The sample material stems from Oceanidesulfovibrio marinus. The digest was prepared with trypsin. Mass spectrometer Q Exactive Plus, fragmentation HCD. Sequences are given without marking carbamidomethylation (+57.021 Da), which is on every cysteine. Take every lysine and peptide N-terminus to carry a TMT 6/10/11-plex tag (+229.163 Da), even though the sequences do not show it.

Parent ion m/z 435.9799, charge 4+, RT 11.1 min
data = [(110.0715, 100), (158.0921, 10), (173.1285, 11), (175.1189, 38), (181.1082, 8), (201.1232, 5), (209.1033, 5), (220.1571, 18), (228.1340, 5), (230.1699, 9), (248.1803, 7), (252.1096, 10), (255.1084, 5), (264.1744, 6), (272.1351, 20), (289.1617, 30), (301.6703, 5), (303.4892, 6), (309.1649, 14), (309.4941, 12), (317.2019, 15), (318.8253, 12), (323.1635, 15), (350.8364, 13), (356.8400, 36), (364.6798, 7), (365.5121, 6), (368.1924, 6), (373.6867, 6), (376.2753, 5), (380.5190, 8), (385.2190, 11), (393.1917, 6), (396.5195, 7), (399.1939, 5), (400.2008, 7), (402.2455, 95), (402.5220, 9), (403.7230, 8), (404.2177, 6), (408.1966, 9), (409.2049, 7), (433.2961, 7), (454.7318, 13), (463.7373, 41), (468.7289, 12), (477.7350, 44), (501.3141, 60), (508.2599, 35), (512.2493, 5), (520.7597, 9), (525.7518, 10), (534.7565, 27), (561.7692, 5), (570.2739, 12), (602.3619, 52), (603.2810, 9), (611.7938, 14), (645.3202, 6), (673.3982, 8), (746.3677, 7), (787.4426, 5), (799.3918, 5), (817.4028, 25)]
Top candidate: YDHTAHNATVLNR
Confidence: 99%
Mods: only the fixed ones | Molecular formula: C72[13C]4H118N23[15N]O23 | Calculated mass: 1739.8906 Da | Cleavages seen: 11 of 12 | Organism: Oceanidesulfovibrio marinus | Residues whose order the peaks leave open: Y1-D2
What each peak is:
110.0715 → imm H
402.2455 → y3
501.3141 → y4
602.3619 → y5
477.7350 → b6²⁺
175.1189 → y1
356.8400 → b7³⁺
508.2599 → b2
289.1617 → y2
534.7565 → b7²⁺
817.4028 → b5
272.1351 → y2-NH3
323.1635 → b3²⁺
309.1649 → y11⁴⁺
611.7938 → b9-H2O²⁺
318.8253 → b6³⁺
570.2739 → b8²⁺
468.7289 → b6-H2O²⁺
173.1285 → internal-TV-CO
385.2190 → y3-NH3
252.1096 → internal-HN
158.0921 → y1-NH3
525.7518 → b7-H2O²⁺
230.1699 → cleaved tag
181.1082 → internal-AH-CO
673.3982 → y6
380.5190 → b8³⁺
364.6798 → b4-H2O²⁺
400.2008 → b5-H2O²⁺
746.3677 → b4
409.2049 → b5²⁺
645.3202 → b3
373.6867 → b4²⁺
228.1340 → internal-LN
799.3918 → b5-H2O
201.1232 → internal-TV
209.1033 → internal-AH
787.4426 → y7